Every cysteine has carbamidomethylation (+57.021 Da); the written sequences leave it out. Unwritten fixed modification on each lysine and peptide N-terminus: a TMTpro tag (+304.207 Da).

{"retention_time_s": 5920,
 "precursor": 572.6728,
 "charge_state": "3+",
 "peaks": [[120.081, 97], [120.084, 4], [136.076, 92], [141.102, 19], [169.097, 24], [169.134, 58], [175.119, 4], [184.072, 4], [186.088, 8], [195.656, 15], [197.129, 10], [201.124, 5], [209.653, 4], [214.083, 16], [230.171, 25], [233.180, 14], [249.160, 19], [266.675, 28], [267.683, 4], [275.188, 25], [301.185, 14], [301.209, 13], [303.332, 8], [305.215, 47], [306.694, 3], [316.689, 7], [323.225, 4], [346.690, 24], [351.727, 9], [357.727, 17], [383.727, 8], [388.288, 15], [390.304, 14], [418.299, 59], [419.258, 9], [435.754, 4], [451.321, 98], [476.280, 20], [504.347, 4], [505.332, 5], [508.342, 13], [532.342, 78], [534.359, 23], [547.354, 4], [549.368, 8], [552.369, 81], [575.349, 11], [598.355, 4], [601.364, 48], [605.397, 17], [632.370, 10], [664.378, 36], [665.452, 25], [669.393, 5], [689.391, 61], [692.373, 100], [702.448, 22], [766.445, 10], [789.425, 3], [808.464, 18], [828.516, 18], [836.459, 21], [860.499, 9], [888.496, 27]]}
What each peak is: b3 = 692.37, y1 = 451.32, Imm-Y = 136.08, y2 = 552.37, b2 = 532.34, b1 = 418.30, PV-CO internal = 169.13, tag ion = 305.22, a3 = 664.38, b5 = 888.50, y3 = 665.45, y2-H2O = 534.36, y4 = 828.52, a1 = 390.30, PV internal = 197.13, a5 = 860.50, a2 = 504.35, y2-H2O(2+) = 267.68, b4 = 789.43
Likeliest peptide: INCPVYITK
Confidence: high, 99%
PTMs: only the fixed ones | Elemental formula: C66[13C]14H132N14[15N]4O20S | Monoisotopic mass: 1714.9937 Da | Backbone bonds with an ion: 8 of 8 | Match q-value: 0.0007 | From protein: Dihydropyrimidinase-related protein 1 (Crmp1, Q62950) | Protein positions: 246-254 | Measured neutral mass: 1714.997 Da | Stretches of unproven order: none

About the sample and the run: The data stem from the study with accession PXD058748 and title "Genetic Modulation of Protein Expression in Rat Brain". The sample originates from Rattus norvegicus. Conditions of this sample: material: whole brain. The proteins were cleaved with trypsin. Which instrument and fragmentation? Orbitrap Fusion and HCD.